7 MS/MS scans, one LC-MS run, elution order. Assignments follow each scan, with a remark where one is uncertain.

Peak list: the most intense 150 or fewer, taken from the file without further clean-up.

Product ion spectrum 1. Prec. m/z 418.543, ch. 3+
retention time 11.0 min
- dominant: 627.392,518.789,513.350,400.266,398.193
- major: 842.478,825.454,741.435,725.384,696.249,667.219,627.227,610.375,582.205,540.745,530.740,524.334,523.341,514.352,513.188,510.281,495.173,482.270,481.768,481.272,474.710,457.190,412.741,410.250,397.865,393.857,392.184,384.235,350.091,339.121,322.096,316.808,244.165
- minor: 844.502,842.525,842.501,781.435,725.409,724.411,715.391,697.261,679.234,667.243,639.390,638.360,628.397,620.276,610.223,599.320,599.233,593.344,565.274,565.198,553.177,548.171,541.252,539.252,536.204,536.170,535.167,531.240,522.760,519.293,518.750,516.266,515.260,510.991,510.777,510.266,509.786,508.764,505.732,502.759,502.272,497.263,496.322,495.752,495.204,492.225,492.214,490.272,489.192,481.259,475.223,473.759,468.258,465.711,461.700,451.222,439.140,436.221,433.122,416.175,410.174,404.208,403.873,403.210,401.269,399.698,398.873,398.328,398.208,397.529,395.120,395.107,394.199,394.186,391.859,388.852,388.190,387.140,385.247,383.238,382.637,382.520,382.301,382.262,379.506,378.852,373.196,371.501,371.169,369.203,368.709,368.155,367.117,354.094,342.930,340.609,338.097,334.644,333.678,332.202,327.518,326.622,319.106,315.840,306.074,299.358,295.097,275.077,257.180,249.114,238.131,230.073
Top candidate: (+57.02)-C(+57.02)GHTNNLRPK
Confidence in the match: 0.65
Other possibilities: C(+57.02)GH(+57.02)TNNLRPK [0.20]
Too few site-determining ions to place the modification firmly.
Species: Homo sapiens
Ions assigned (first sequence): y2 at 244.165 | y4^2 at 257.180 | b2 at 275.077 | y3-NH3 at 383.238 | internal NLR at 384.235 | y3 at 400.266 | y3 isotope at 401.269 | internal GHTN at 410.174 | y7-H2O^2 at 412.741 | y8-H2O^2 at 481.272 | y8^2 at 490.272 | b4-H2O at 495.173 | y4-NH3 at 496.322 | b8^2 at 505.732 | y9-H2O^2 at 509.786 | y9-NH3^2 at 510.266 | b4 at 513.188 | y4 at 513.350 | y4 isotope at 514.352 | y9^2 at 518.789 | y9^2 isotope at 519.293 | a5 at 599.233 | y5-NH3 at 610.375 | b5 at 627.227 | y5 at 627.392 | y5 isotope at 628.397 | y6-NH3 at 724.411 | y6-NH3 isotope at 725.409 | y6 at 741.435 | y7-NH3 at 825.454 | y7 at 842.478

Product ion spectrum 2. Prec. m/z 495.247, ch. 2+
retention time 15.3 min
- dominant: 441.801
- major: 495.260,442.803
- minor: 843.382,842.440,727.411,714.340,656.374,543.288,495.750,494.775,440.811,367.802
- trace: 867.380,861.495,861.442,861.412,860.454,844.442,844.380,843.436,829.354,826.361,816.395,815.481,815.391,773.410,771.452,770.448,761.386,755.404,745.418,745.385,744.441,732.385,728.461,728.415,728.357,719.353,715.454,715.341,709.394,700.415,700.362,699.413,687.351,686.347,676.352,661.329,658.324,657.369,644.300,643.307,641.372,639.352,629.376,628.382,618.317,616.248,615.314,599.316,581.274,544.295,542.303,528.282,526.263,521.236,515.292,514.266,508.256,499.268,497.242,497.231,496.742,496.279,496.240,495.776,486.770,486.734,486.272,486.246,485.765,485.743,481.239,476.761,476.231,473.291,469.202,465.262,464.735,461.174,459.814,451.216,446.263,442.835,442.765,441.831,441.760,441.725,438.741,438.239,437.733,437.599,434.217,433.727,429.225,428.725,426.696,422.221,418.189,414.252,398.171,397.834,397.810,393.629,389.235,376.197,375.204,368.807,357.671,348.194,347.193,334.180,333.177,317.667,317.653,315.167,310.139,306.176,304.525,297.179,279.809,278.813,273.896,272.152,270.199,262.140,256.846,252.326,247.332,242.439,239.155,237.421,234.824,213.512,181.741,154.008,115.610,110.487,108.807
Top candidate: EVEREAEK
Confidence in the match: 0.85
Other possibilities: anything else [0.15]
Bonds covered: 6 of 7
Species: Homo sapiens
Order taken from the database: E3-R4
Ions assigned: y3 at 347.193 | b6^2 at 357.671 | y7-NH3^2 at 422.221 | y4 at 476.231 | prec-H2O^2 at 486.246 | prec-NH3^2 at 486.734 | b4-NH3 at 497.231 | b4 at 514.266 | y5-NH3 at 615.314 | b5 at 643.307 | a6 at 686.347 | a6 isotope at 687.351 | b6 at 714.340 | b6 isotope at 715.341 | y6 at 761.386 | a7 at 815.391 | a7 isotope at 816.395 | b7-NH3 at 826.361 | y7-H2O at 842.440 | b7 at 843.382 | y7-H2O isotope at 843.436 | b7 isotope at 844.380 | y7-H2O 2nd isotope at 844.442 | y7 at 860.454

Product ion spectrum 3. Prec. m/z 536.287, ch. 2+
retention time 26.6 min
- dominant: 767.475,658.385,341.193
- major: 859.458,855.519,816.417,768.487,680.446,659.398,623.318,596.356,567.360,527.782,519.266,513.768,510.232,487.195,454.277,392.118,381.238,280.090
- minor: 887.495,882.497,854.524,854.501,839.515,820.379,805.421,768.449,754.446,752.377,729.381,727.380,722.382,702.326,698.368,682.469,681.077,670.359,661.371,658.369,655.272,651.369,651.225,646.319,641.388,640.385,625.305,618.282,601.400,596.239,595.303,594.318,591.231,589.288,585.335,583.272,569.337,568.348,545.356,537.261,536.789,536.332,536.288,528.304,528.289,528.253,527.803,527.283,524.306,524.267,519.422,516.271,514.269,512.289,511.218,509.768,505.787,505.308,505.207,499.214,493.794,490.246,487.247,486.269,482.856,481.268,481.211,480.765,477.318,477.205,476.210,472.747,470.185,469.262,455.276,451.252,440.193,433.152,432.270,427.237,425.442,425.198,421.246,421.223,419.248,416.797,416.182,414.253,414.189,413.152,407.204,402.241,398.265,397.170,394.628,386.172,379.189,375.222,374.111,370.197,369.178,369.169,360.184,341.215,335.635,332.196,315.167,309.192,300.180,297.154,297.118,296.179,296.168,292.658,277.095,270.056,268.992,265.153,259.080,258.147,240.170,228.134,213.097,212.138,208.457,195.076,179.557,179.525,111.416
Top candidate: (+57.02)-C(+57.02)SSILLHGK
Confidence in the match: 0.90
Other possibilities: -
Bonds covered: 6 of 8
Species: Homo sapiens
Order taken from the database: H7-K9
Ions assigned: a2 at 277.095 | y3 at 341.193 | b3-H2O at 374.111 | b3 at 392.118 | y8-NH3^2 at 419.248 | y4 at 454.277 | internal ILLH at 477.318 | b4-H2O at 487.195 | b4 at 505.207 | prec-H2O^2 at 527.283 | prec-H2O^2 isotope at 527.782 | prec-H2O^2 2nd isotope at 528.289 | y5 at 567.360 | b5 at 618.282 | y6 at 680.446 | y7 at 767.475 | y8 at 854.501

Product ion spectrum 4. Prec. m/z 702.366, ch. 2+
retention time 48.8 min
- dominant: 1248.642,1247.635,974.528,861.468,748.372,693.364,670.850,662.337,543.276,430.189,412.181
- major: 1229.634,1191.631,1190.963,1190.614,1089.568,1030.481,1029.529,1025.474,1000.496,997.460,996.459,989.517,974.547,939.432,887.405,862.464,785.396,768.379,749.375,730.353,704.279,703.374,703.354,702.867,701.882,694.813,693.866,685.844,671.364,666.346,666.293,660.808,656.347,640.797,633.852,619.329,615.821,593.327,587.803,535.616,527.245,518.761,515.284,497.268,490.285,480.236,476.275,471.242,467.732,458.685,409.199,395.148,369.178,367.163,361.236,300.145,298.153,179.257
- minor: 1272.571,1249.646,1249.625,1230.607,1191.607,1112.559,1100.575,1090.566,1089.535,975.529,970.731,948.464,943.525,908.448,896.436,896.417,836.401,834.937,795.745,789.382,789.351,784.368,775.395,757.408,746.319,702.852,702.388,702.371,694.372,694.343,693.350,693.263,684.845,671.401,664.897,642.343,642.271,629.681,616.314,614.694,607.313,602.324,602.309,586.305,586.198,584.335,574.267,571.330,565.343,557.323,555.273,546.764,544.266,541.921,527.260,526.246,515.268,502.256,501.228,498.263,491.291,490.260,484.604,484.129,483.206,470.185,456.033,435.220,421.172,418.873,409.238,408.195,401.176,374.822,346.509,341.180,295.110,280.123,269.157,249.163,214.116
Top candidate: (+57.02)-VGTDLLEEEITK
Confidence in the match: 0.90
Other possibilities: -
Bonds covered: 8 of 11
Species: Homo sapiens
Order taken from the database: E9-K12
Ions assigned: b2 at 214.116 | b4-H2O at 412.181 | b4 at 430.189 | internal DLLE at 471.242 | y4 at 490.285 | y4 isotope at 491.291 | a5 at 515.284 | b5 at 543.276 | y5-NH3 at 602.309 | y5 at 619.329 | prec-H2O^2 at 693.364 | prec-H2O^2 isotope at 693.866 | prec-H2O^2 2nd isotope at 694.372 | y6-H2O at 730.353 | y6 at 748.372 | y6 isotope at 749.375 | a7 at 757.408 | b7 at 785.396 | y7 at 861.468 | y7 isotope at 862.464 | b8-H2O at 896.436 | y8 at 974.547 | b9-H2O at 1025.474 | y9 at 1089.568 | y9 isotope at 1090.566 | y10 at 1190.614 | y11-H2O at 1229.634 | y11-NH3 at 1230.607 | y11 at 1247.635 | y11 isotope at 1248.642 | y11 2nd isotope at 1249.646

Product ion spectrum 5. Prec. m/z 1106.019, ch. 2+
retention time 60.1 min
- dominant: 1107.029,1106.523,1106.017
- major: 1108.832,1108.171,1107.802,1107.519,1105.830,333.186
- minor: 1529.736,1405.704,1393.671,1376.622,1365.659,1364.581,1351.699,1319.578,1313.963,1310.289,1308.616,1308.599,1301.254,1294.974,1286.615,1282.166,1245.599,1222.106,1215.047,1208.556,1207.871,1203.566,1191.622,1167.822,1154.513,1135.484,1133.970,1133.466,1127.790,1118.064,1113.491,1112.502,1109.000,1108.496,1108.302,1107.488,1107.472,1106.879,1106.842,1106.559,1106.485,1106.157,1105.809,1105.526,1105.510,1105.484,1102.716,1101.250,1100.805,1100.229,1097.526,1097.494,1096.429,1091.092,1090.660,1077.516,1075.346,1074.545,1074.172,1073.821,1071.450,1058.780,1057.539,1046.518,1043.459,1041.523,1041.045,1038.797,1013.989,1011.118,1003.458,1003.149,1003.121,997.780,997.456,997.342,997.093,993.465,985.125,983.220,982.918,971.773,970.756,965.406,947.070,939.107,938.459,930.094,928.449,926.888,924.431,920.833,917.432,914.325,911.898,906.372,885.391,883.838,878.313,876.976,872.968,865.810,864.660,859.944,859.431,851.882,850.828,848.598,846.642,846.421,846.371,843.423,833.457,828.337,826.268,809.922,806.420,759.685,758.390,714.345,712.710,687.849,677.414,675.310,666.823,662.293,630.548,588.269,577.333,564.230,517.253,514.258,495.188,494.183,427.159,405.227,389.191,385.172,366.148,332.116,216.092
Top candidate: (+57.02)-YDSAPATDGSGTALGWTVAWK
Confidence in the match: 0.35
Other possibilities: anything else [0.65]
Ions assigned: y2 at 333.186 | b4 at 494.183 | y17^2 at 859.431 | y19^2 at 938.459 | prec-NH3^2 at 1097.494 | prec^2 at 1106.017 | prec^2 isotope at 1106.523 | b14 at 1364.581

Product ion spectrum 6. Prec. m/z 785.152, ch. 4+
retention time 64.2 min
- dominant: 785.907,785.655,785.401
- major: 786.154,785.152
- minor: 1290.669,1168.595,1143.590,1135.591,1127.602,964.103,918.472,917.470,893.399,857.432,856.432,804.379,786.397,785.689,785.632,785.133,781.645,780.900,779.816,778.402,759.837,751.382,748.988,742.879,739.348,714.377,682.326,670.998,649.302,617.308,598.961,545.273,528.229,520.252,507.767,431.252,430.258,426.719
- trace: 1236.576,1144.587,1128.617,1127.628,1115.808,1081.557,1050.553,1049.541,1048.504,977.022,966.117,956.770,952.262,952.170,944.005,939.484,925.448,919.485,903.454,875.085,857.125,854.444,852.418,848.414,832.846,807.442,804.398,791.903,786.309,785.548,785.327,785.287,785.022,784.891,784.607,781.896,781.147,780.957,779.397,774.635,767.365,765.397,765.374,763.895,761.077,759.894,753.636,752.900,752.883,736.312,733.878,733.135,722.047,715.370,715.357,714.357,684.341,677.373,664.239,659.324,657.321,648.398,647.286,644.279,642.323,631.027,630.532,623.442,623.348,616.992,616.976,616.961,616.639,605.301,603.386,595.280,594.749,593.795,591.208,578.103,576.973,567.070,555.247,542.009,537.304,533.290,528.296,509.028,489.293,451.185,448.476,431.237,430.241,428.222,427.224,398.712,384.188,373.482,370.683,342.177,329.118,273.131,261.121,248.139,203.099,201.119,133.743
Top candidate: EREEFLIPIYHQVAVQFADLH(+57.02)DTPGR
Confidence in the match: 0.70
Other possibilities: anything else [0.30]
Ions assigned: y7^2 at 426.719 | y7^2 isotope at 427.224 | y4 at 430.241 | b8^2 at 507.767 | y5 at 545.273 | y16^3 at 616.639 | y16^3 isotope at 616.976 | y11^2 at 657.321 | y17^3 at 670.998 | b11^2 at 714.377 | y6 at 739.348 | b12^2 at 778.402 | prec-NH3^4 at 780.900 | prec-NH3^4 isotope at 781.147 | prec^4 at 785.152 | prec^4 isotope at 785.401 | prec^4 2nd isotope at 785.655 | prec^4 3rd isotope at 785.907 | y14^2 at 791.903 | b6 at 804.379 | y7 at 852.418 | b14-H2O^2 at 854.444 | b22^3 at 903.454 | b7 at 917.470 | b7 isotope at 918.472 | b16^2 at 977.022 | b17^2 at 1050.553 | b9 at 1127.602 | b19^2 at 1143.590 | b10 at 1290.669

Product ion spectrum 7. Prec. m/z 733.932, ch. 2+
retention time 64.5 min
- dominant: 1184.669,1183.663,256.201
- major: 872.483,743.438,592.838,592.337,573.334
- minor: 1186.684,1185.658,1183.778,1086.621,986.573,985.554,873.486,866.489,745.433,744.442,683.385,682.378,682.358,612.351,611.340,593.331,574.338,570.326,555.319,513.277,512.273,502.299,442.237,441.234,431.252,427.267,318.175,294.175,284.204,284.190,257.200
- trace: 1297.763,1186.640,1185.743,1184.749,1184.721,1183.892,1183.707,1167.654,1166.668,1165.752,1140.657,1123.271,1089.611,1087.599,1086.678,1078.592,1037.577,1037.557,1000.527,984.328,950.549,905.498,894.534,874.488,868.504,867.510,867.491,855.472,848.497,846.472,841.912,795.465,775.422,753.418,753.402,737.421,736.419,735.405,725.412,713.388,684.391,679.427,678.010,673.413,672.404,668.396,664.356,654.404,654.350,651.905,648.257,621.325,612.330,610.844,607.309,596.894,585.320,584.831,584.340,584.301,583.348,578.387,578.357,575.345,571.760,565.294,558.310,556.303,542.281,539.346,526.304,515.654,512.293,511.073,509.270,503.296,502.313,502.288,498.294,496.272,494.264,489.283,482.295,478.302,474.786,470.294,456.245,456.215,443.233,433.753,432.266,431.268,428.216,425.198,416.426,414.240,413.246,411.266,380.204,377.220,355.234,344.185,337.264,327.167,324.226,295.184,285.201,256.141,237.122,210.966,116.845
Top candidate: (+57.02)-ILPTLEAVAALGNK
Confidence in the match: 0.70
Other possibilities: anything else [0.30]
Ions assigned: a2 at 256.201 | y3 at 318.175 | internal VAAL at 355.234 | y4-NH3 at 414.240 | y4 at 431.268 | internal PTLE at 441.234 | internal PTLE isotope at 442.237 | b4 at 482.295 | y5 at 502.299 | internal PTLEA at 512.273 | internal PTLEA isotope at 513.277 | y6-NH3 at 556.303 | y6 at 573.334 | y6 isotope at 574.338 | y6 2nd isotope at 575.345 | y12^2 at 592.337 | y12^2 isotope at 592.838 | internal PTLEAV at 611.340 | y7 at 672.404 | y7 isotope at 673.413 | prec-NH3^2 at 725.412 | y8 at 743.438 | y8 isotope at 744.442 | b7 at 795.465 | y9 at 872.483 | y9 isotope at 873.486 | y9 2nd isotope at 874.488 | b8 at 894.534 | y10 at 985.554 | y11 at 1086.621 | y12 at 1183.663

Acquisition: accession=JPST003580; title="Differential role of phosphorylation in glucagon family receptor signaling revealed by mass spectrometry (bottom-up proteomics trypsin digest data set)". The sample comes from Homo sapiens. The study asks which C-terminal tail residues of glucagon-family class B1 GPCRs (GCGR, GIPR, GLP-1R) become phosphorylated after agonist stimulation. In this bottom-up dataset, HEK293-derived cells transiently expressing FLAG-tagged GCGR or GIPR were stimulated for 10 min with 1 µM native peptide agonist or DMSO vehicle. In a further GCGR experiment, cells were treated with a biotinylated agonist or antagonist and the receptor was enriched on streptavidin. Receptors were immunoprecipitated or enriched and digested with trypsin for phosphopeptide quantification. Protease for the digest: trypsin.